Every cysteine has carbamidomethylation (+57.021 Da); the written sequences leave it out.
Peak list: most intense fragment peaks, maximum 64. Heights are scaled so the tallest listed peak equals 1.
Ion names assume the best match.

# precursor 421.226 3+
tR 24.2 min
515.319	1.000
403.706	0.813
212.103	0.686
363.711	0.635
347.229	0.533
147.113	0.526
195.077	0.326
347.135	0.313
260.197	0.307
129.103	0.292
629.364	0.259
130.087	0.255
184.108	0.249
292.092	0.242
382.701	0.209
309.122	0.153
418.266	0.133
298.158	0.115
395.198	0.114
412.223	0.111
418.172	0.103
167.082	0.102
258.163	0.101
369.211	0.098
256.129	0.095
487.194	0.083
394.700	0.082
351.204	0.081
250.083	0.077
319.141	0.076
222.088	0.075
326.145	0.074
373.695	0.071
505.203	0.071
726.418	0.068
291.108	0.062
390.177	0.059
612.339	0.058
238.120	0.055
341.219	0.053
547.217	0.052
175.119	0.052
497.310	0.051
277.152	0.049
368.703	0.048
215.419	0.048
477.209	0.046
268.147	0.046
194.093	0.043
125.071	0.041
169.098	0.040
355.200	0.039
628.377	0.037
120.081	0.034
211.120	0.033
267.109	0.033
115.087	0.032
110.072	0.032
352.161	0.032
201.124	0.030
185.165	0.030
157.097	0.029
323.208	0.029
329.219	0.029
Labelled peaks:
129.103 → a2
130.087 → y1-NH3
147.113 → y1
157.097 → b2
Top hit: VGAATETELKDK
Certainty: weak, 60%
Likely interfering peptide: NPNPASIK, 2+, precursor 420.73. Ions: b2 212.103, y2 260.197, b3 326.145, y3 347.229, y4 418.266, y5 515.319, y6 629.364, y7 726.418

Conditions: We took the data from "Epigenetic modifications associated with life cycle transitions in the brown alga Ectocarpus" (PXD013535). The sample material stems from Ectocarpus siliculosus. The sample: strain: Ec32; material: histones from isolated nuclei; extract: acid-extracted histones, SDS-PAGE gel band, protease digest. The proteins underwent trypsin digestion. Fragment spectra were generated by HCD and measured on Q Exactive HF-X.